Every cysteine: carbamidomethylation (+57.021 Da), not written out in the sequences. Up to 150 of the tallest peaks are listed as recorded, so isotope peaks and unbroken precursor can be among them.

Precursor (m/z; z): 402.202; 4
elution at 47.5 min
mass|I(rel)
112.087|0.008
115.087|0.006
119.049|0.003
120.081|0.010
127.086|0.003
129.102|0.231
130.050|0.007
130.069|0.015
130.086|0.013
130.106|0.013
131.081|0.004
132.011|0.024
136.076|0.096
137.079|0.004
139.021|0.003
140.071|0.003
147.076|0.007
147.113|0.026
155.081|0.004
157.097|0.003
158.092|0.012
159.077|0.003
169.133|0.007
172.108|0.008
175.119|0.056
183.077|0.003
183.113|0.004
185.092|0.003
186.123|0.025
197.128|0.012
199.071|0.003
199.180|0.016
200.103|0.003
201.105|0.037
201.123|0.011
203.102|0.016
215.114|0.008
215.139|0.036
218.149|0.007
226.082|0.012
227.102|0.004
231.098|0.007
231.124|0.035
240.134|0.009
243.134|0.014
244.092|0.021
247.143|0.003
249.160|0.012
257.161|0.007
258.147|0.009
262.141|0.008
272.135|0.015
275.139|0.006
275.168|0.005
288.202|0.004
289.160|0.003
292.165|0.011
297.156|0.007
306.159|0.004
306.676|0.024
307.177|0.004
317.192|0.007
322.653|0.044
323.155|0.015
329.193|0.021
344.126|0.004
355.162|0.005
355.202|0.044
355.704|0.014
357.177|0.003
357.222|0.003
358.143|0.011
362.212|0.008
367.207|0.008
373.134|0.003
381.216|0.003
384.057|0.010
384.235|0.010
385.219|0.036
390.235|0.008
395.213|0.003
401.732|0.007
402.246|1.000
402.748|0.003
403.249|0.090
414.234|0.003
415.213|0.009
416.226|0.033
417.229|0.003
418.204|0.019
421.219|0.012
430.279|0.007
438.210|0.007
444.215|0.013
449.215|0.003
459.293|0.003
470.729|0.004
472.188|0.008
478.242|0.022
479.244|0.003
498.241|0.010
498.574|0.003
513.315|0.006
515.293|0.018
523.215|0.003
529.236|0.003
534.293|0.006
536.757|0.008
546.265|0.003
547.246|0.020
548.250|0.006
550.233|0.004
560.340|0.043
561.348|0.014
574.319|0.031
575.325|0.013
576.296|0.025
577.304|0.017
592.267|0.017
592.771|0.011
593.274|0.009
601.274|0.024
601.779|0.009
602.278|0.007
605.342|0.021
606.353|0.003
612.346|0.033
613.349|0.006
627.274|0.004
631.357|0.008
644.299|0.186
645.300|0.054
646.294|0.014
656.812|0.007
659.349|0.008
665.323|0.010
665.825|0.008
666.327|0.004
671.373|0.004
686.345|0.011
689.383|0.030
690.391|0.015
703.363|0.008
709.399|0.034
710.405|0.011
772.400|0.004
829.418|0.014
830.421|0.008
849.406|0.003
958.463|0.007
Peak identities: 175.119 is y1+, 418.204 is y3+, 547.246 is y4+, 644.299 is y5+, 322.653 is y5++, 772.400 is y6+, 829.418 is y7+, 415.213 is y7++, 958.463 is y8+, 536.757 is y9++, 601.274 is y10++, 665.323 is y11++, 498.241 is y12+++, 534.293 is b4+, 158.092 is y1-NH3+, 529.236 is y4-H2O+, 627.274 is y5-NH3+, 470.729 is y8-H2O++, 592.267 is y10-H2O++, 656.812 is y11-NH3++, 249.160 is a2+, 373.134 is int. ENE, 112.087 is R-NH3 immonium, 136.076 is Y immonium, 137.079 is Y immonium 13C, 323.155 is y5++ 13C, 498.574 is y12+++ 13C, 548.250 is y4+ 13C, 592.771 is y10-H2O++ 13C, 593.274 is y10-H2O++ 13C2, 601.779 is y10++ 13C, 602.278 is y10++ 13C2, 645.300 is y5+ 13C, 665.825 is y11++ 13C, 666.327 is y11++ 13C2, 830.421 is y7+ 13C
Best candidate: LYKENEGKPENER (high, 99%)
Mods: none
Share of listed intensity explained: 22%
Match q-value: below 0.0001
Source protein: Transcription elongation factor A like 5 (TCEAL5, F6XD25)
Protein positions: 4-16
Protein's organism: Macaca mulatta
Observed mass: 1604.779 Da
Order not fixed by the main ion series: N11-E12

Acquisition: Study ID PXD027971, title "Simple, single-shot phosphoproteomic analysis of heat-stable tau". Species listed for the study: Macaca mulatta and Rattus norvegicus. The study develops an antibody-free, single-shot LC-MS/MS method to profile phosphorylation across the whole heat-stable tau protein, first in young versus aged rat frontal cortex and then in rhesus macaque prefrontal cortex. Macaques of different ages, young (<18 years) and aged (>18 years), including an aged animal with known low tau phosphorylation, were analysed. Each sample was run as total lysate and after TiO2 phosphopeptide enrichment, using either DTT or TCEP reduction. The sample: material: dorsolateral prefrontal cortex; time: 19.5 years of age; age group: aged, low tau phosphorylation; extract: heat-stable fraction, total lysate (unenriched). Digestion of the proteins employed trypsin. The instrument used was Q Exactive.